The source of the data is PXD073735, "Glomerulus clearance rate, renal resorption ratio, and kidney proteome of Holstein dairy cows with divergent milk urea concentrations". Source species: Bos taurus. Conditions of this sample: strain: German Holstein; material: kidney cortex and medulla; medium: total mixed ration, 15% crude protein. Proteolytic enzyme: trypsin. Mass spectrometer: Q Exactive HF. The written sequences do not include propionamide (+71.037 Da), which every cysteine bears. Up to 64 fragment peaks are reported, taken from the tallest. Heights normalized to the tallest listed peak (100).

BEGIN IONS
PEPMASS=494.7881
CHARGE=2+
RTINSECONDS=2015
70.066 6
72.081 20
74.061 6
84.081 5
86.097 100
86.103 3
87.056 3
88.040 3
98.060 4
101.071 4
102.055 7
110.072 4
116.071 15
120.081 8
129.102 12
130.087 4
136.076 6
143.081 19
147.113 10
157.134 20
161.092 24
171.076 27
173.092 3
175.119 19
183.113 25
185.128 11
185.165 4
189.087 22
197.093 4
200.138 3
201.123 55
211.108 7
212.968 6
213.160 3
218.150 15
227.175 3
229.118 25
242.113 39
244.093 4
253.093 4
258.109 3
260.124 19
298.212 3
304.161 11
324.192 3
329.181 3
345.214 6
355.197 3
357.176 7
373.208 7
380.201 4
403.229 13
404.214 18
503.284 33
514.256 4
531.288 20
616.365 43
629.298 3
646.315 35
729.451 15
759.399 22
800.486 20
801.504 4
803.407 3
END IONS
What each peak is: [(72.081, "immonium V"), (74.061, "immonium T"), (84.081, "immonium K-NH3"), (86.097, "immonium L/I"), (102.055, "immonium E"), (129.102, "y1-H2O"), (130.087, "y1-NH3"), (147.113, "y1"), (157.134, "int. AI-CO"), (161.092, "a2"), (171.076, "b2-H2O"), (173.092, "int. TA"), (185.128, "int. AI"), (185.165, "int. LV-CO"), (189.087, "b2"), (200.138, "y2-H2O"), (201.123, "y2-NH3"), (213.160, "int. LV"), (218.150, "y2"), (227.175, "int. IL"), (242.113, "b3-H2O"), (258.109, "int. GEA"), (260.124, "b3"), (298.212, "int. AIL"), (329.181, "y3-H2O"), (345.214, "a4"), (355.197, "b4-H2O"), (357.176, "int. VGEA"), (373.208, "b4"), (404.214, "y4"), (503.284, "y5"), (616.365, "y6"), (729.451, "y7"), (800.486, "y8")]
Rank 1: STAILVGEAK - very strong, 99%
Monoisotopic mass: 987.5601 Da
Mass error: +1.6 ppm
Cleavages seen: 7 of 9
Organism: Bos taurus
Precursor neutral mass: 987.562 Da
Peptide ends: one end was not made by the enzyme
Order taken from the database: S1-T2, G7-E8